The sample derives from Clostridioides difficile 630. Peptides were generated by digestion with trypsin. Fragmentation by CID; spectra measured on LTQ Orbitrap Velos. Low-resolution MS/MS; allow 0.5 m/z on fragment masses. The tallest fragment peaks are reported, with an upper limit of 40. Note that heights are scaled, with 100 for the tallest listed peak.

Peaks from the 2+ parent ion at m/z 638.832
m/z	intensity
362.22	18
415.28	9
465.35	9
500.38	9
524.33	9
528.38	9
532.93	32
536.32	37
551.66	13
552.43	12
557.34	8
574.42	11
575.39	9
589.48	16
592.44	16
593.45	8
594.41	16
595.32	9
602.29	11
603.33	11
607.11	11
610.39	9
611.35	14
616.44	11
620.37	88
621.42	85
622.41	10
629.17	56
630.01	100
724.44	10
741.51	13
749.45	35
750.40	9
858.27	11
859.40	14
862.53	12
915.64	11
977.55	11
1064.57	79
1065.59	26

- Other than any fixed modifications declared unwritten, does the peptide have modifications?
  The answer is yes: propionamide on C8.

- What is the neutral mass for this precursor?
  1275.649 Da, calculated as (m/z − 1.00728) × 2.

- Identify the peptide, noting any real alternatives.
    VLSDLNVC(+71.04)SQK, confident, 99%

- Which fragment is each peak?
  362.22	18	y3
415.28	9	b4
465.35	9	n/a
500.38	9	a5
524.33	9	n/a
528.38	9	b5
532.93	32	y9++
536.32	37	y4
551.66	13	n/a
552.43	12	n/a
557.34	8	n/a
574.42	11	n/a
575.39	9	n/a
589.48	16	y10++
592.44	16	n/a
593.45	8	n/a
594.41	16	n/a
595.32	9	n/a
602.29	11	n/a
603.33	11	n/a
607.11	11	n/a
610.39	9	n/a
611.35	14	n/a
616.44	11	n/a
620.37	88	n/a
621.42	85	n/a
622.41	10	n/a
629.17	56	n/a
630.01	100	precursor-H2O++
724.44	10	b7-NH3
741.51	13	b7
749.45	35	y6
750.40	9	y6 isotope
858.27	11	n/a
859.40	14	n/a
862.53	12	y7
915.64	11	b8
977.55	11	y8
1064.57	79	y9
1065.59	26	y9 isotope

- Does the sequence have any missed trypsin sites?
  None present.

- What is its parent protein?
  Phosphoribosylformylglycinamidine synthase (purL, Q18CW3), residues 657 to 667.